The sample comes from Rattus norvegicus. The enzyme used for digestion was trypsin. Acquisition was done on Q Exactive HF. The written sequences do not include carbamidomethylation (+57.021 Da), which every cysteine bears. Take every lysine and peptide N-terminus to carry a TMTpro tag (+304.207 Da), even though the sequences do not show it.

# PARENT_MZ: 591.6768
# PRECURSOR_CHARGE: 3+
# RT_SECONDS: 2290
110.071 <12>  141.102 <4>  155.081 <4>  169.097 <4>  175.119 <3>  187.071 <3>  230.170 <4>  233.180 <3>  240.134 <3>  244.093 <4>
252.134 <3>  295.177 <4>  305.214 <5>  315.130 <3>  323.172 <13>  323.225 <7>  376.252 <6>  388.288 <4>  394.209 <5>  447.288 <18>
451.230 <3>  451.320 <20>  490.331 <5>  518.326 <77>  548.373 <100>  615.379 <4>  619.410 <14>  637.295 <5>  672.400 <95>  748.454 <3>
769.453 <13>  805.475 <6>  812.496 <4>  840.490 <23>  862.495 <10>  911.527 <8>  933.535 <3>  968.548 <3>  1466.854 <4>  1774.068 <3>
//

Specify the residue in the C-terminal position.
Residue: lysine (K).

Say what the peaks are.
548.373 (y2) | 672.400 (b5) | 518.326 (b3) | 840.490 (b7) | 451.320 (y1) | 447.288 (b2) | 619.410 (y3) | 323.172 (internal APGP) | 769.453 (b6) | 862.495 (y6) | 911.527 (b8) | 376.252 (b1) | 805.475 (y5) | 305.214 (intact tag) | 394.209 (internal PGPAA) | 490.331 (a3) | 169.097 (internal AP) | 155.081 (internal PG) | 812.496 (a7) | 141.102 (internal AP-28) | 615.379 (b4) | 244.093 (internal GGE) | 187.071 (internal GE) | 451.230 (internal PGPAAG) | 968.548 (b9) | 315.130 (internal AGGE) | 933.535 (y7) | 240.134 (internal AAP) | 748.454 (y4) | 252.134 (internal PGP)

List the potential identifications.
AAAPGPAAGGEAPK (99%)